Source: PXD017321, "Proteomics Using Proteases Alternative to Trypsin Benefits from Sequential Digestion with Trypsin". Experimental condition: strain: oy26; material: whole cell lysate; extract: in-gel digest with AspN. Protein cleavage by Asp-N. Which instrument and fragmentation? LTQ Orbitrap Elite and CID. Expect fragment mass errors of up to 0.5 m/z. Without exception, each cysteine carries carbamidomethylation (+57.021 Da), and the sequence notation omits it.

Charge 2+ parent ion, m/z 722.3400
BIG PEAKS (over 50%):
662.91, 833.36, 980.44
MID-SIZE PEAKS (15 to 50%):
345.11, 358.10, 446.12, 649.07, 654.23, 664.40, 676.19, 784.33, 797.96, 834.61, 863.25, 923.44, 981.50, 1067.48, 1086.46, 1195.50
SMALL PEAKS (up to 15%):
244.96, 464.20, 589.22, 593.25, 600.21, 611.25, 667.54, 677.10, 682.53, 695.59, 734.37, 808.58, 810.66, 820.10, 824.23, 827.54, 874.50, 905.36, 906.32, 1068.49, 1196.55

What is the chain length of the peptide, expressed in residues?
It has 12 residues.

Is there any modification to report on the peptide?
None to report.

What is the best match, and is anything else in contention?
1) DELYGRVFSQET	99%

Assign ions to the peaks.
244.96 is b2; 358.10 is b3; 446.12 is y4-H2O; 464.20 is y4; 593.25 is y5-H2O; 600.21 is y10(2+); 611.25 is y5; 662.91 is b11(2+); 734.37 is b6; 833.36 is b7; 905.36 is y8-H2O; 923.44 is y8; 980.44 is b8; 981.50 is b8 isotope; 1067.48 is b9; 1086.46 is y9; 1195.50 is b10; 1196.55 is b10 isotope

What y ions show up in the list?
y4, y5, y8, y9 and y10.